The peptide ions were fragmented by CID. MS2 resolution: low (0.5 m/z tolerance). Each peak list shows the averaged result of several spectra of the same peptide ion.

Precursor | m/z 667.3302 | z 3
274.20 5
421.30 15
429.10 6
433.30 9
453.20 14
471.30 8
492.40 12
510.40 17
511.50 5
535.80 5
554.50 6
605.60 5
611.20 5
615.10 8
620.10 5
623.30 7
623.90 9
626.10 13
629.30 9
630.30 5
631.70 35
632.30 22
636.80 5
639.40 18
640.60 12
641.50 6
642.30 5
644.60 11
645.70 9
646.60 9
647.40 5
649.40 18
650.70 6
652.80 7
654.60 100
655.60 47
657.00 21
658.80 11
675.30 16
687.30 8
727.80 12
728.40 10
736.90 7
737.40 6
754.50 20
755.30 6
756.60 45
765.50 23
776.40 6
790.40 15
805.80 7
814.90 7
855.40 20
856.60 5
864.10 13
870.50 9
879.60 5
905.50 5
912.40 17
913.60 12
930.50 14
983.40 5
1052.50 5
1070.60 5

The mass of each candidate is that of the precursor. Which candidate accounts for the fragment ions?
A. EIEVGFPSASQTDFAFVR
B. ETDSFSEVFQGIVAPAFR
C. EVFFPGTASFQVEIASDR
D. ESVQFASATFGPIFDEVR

A

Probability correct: 0.99
Annotated peaks:
* 274.20 = y2
* 421.30 = y3
* 492.40 = y4
* 639.40 = y5
* 754.50 = y6
* 855.40 = y7
* 983.40 = y8
* 1070.60 = y9
* 535.80 = y9^2
* 736.90 = y13^2
* 765.50 = y14^2
* 814.90 = y15^2
* 879.60 = y16^2
* 471.30 = b4
* 675.30 = b6
* 930.50 = b9
* 623.90 = b12^2
* 790.40 = b15^2
* 864.10 = b16^2
* 654.60 = y12-18^2
* 756.60 = y14-18^2
* 870.50 = y16-18^2
* 453.20 = b4-18
* 510.40 = b5-18
* 912.40 = b9-18
* 511.50 = b5-18 M+1
* 856.60 = y7 M+1